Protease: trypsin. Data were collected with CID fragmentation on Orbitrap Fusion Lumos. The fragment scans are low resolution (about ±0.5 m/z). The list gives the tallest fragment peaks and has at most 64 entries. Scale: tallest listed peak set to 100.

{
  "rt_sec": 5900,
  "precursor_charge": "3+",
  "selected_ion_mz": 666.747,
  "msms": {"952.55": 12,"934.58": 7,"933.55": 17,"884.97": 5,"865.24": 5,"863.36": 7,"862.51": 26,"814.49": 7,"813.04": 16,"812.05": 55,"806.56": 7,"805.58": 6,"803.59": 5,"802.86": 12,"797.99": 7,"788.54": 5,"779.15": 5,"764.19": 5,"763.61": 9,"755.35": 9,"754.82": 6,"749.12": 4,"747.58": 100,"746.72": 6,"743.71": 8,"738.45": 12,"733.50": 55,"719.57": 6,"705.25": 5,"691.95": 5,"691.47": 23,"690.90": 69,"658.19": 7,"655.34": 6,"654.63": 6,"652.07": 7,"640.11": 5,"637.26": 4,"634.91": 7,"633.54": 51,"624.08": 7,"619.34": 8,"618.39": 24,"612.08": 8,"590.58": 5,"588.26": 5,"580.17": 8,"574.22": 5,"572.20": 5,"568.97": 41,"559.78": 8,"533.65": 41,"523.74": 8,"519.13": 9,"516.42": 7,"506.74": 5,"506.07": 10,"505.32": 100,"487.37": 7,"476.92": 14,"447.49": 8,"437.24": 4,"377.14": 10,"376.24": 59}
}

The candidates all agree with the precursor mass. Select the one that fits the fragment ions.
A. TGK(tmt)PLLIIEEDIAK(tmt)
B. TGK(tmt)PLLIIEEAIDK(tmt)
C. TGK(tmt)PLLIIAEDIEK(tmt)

Option C: TGK(tmt)PLLIIAEDIEK(tmt). Looking at matched b and y ions, we get 12 for A, 11 for B and 18 for C.

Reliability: almost certain
What each peak is: y1 (376.24) | y1 13C (377.14) | b7++ (476.92) | y2 (505.32) | b3 (516.42) | b8++ (533.65) | b9++ (568.97) | y8++ (580.17) | y3 (618.39) | y3 13C (619.34) | b10++ (633.54) | b11++ (690.90) | y4 (733.50) | b12-H2O++ (738.45) | b12++ (747.58) | b13++ (812.05) | y5 (862.51) | y5 13C (863.36) | y6 (933.55) | y6 13C (934.58) | b7 (952.55)